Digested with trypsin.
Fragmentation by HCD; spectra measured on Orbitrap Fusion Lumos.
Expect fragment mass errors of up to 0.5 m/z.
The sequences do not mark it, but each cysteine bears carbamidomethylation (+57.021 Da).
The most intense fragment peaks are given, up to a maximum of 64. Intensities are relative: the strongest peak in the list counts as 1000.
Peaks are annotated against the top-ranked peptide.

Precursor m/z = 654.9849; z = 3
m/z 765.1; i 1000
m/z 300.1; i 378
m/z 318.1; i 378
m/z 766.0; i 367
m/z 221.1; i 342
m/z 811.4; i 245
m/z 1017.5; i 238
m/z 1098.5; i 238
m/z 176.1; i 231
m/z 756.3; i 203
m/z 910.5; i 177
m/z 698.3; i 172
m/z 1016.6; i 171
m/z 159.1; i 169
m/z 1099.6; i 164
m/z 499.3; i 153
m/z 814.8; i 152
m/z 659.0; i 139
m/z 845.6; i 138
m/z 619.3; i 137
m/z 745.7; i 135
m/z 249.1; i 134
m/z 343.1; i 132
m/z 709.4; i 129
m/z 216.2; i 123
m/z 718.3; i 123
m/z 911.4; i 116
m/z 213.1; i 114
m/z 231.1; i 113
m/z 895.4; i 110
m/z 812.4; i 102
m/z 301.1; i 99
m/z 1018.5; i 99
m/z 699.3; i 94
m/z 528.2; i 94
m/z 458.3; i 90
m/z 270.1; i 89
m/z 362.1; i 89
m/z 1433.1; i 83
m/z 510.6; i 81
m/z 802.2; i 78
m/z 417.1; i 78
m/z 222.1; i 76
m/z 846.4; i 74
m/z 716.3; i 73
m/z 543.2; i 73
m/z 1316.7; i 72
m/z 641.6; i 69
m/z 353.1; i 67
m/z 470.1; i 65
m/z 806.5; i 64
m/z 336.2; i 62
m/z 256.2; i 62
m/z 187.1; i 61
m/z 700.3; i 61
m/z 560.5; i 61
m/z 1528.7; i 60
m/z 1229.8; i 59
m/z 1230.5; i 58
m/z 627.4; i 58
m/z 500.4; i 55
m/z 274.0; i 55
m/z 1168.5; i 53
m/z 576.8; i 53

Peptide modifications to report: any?
No, none.

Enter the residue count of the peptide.
Length: 18 residues.

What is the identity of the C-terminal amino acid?
Lysine (K)

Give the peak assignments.
362.1 y3 +NTK
499.3 y4 +H
627.4 y5 +Q
698.3 y6 +A
811.4 y7 +L
910.5 y8 +V
1098.5 y10 +GM
1229.8 y11 +M
1316.7 y12 +S
659.0 y12 2+
1528.7 y14 +PD
765.1 y14 2+
510.6 y14 3+
814.8 y15 2+ +V
543.2 y15 3+
249.1 b2 +FT
336.2 b3 +S
576.8 b11 2+
318.1 b3-H2O
221.1 a2
619.3 a6
231.1 b2-H2O or y2-NH3
500.4 y4 isotope
699.3 y6 isotope
812.4 y7 isotope
911.4 y8 isotope
1099.6 y10 isotope

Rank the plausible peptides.
FTSVPDSMGMVLAQHNTK - 99%